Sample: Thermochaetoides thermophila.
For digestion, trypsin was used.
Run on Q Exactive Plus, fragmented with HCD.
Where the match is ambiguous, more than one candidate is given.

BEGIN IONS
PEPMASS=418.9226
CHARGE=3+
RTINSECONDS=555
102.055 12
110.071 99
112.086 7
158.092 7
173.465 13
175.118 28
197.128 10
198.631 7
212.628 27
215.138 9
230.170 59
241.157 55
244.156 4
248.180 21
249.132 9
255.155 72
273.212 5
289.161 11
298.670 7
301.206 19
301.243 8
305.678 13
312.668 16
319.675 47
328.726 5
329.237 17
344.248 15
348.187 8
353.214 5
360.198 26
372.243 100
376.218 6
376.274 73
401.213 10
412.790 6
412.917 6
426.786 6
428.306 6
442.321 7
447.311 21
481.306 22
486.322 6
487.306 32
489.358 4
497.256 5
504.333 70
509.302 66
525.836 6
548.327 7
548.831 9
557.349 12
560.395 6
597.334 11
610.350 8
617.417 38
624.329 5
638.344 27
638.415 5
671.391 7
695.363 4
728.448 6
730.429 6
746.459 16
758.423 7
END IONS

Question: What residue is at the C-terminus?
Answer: That is lysine (K).

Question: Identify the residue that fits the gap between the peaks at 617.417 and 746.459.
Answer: Peak-to-peak difference 129.042; matches glutamate (E), residue mass 129.043.

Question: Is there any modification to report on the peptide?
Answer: Yes. To be listed: a TMT 6/10/11-plex tag on the N-terminus and a TMT 6/10/11-plex tag on K7.

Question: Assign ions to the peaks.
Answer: 102.055: imm(E); 110.071: imm(H); 230.170: intact tag; 244.156: y2-17^2+; 255.155: b3^2+; 273.212: a1; 301.206: b1; 319.675: b4^2+; 344.248: a2; 372.243: b2; 376.218: b5^2+; 376.274: y1; 412.917: parent-18^3+; 481.306: a3; 486.322: y2-18; 487.306: y2-17; 504.333: y2; 509.302: b3; 610.350: a4; 617.417: y3; 638.344: b4; 728.448: y4-18; 746.459: y4

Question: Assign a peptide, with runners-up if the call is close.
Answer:
1) (+229.16)-AAHELQK(+229.16) (confidence 0.99)

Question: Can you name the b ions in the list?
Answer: b1, b2, b3, b4 and b5.

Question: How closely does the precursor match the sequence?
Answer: The error is -3.0 ppm relative to the theoretical m/z of 418.9239.

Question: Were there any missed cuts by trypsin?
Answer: None.

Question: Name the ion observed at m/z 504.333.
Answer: The ion at m/z 504.333 is y2, corresponding to the last 2 residues (QK), charge 1+.